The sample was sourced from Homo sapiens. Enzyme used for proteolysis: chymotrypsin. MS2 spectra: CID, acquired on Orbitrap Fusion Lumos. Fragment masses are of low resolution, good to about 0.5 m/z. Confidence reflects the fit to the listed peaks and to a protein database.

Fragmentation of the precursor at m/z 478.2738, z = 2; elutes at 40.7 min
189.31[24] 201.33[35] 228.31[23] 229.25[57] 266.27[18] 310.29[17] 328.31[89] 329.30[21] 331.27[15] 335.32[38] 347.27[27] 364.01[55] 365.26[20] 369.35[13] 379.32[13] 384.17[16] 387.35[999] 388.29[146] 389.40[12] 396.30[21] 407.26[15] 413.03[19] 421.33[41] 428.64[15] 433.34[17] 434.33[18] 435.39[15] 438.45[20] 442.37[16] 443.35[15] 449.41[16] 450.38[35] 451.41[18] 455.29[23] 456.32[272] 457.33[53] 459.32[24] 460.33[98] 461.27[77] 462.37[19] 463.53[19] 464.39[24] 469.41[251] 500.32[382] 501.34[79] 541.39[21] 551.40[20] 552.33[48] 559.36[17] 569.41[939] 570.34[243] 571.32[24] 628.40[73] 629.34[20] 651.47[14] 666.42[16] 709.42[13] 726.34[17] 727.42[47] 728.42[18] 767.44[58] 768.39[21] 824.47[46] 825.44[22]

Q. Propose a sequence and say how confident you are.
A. DIVQLPTGL
Confidence: almost certain
Also possible: none found

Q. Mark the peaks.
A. 189.31 is y2 | 229.25 is b2 | 328.31 is b3 | 387.35 is y4 | 388.29 is y4 iso1 | 456.32 is b4 | 457.33 is b4 iso1 | 469.41 is prec-H2O²⁺ | 500.32 is y5 | 501.34 is y5 iso1 | 541.39 is a5 | 552.33 is b5-NH3 | 569.41 is b5 | 570.34 is b5 iso1 | 628.40 is y6 | 629.34 is y6 iso1 | 727.42 is y7 | 728.42 is y7 iso1 | 767.44 is b7 | 768.39 is b7 iso1 | 824.47 is b8 | 825.44 is b8 iso1

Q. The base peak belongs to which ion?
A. That peak, m/z 387.35, is y4: the last 4 residues (PTGL), charge 1+.

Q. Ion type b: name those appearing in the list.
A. b2, b3, b4, b5, b7 and b8.

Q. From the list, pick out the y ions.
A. y2, y4, y5, y6 and y7.

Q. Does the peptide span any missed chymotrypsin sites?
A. None.